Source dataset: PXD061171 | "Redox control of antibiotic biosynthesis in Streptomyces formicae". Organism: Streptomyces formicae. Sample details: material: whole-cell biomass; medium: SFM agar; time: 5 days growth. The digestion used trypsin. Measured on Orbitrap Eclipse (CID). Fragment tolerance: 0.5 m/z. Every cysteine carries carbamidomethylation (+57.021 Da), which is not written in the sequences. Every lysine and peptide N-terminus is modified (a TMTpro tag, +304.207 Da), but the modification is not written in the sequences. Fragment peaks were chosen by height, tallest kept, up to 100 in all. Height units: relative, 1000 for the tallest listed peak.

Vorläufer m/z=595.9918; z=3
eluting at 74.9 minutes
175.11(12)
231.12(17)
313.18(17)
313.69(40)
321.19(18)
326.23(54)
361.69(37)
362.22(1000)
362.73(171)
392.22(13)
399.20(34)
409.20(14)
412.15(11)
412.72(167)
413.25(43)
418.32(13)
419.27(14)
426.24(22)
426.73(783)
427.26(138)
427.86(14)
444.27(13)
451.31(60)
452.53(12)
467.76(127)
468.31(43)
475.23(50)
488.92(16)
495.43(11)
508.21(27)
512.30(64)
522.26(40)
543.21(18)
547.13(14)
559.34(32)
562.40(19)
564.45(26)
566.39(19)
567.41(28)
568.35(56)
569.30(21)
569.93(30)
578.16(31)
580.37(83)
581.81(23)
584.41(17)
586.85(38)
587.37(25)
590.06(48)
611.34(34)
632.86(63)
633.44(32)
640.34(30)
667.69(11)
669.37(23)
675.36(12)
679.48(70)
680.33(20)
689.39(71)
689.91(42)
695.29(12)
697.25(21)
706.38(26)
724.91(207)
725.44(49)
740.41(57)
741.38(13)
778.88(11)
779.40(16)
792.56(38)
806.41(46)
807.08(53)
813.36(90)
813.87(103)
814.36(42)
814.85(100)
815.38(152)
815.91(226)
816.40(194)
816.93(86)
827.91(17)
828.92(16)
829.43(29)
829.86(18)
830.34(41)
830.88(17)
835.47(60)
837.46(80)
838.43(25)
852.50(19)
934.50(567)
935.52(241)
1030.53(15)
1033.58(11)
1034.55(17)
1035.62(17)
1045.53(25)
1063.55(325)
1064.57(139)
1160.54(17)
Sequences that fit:
#1 RFDEPPAFLAYR (99%)
Monoisotopic mass: 1784.9534 Da | Error: +0.1 ppm | Explained intensity: 55% | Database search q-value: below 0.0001 | Protein match: Cysteine desulfurase (KY5_1785c, A0A291Q5P6) | Position in protein: 242-253 | Species: Streptomyces formicae | Order not shown by the fragments: R1-D3
Matched peaks:
- 362.22: b3++
- 426.73: b4++
- 467.76: y8++
- 522.26: y4
- 559.34: b7++
- 580.37: a2
- 632.86: b8++
- 669.37: y5
- 689.39: b9++
- 706.38: b3-NH3
- 724.91: b10++
- 740.41: y6
- 741.38: y6 isotope
- 806.41: b11++
- 835.47: b4-NH3
- 837.46: y7
- 838.43: y7 isotope
- 934.50: y8
- 935.52: y8 isotope
- 1063.55: y9
- 1064.57: y9 isotope